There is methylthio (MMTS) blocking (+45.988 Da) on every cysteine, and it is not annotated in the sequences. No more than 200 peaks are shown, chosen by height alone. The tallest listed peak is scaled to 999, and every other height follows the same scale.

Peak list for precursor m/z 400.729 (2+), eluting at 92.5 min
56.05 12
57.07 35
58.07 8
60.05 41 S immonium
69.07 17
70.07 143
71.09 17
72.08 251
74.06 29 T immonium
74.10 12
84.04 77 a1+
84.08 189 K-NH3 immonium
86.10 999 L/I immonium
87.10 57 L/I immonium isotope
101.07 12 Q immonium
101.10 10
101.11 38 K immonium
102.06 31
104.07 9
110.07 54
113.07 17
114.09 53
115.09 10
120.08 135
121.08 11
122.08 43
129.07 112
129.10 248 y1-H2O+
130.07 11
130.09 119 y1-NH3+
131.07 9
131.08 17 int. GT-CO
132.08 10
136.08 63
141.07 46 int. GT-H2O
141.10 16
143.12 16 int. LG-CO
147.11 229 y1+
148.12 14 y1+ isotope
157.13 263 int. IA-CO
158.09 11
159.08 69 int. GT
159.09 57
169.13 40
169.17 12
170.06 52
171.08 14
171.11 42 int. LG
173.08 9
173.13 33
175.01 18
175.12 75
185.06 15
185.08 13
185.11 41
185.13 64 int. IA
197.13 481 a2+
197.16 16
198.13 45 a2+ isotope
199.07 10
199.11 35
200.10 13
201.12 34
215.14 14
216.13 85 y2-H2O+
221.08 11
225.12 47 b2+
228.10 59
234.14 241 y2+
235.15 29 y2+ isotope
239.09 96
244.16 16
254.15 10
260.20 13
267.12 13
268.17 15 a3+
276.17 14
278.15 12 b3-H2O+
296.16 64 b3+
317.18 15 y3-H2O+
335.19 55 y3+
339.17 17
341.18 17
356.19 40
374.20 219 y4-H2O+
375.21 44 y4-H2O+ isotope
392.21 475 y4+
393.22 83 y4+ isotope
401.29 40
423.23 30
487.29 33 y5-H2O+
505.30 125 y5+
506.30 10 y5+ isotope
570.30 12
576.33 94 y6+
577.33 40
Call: (-17.03)-QIALGTSK (0.99)
Modifications: cyclisation to pyroglutamate on the N-terminus; Elemental formula: C35H61N9O12; Bond coverage: 6 of 7; From protein: DNA topoisomerase 1 (TOP1, P11387); Taxon: Homo sapiens; Order not shown by the fragments: Q1-I2

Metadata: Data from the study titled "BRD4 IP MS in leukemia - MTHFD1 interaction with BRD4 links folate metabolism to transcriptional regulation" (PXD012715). The sample was sourced from Homo sapiens. The sample: strain: MV4-11; material: nuclear extract of leukemia cells; treatment: anti-BRD4 pull-down; extract: BRD4 immunopurification, on-bead digest. The sample was digested using trypsin. Setup: Q Exactive, HCD.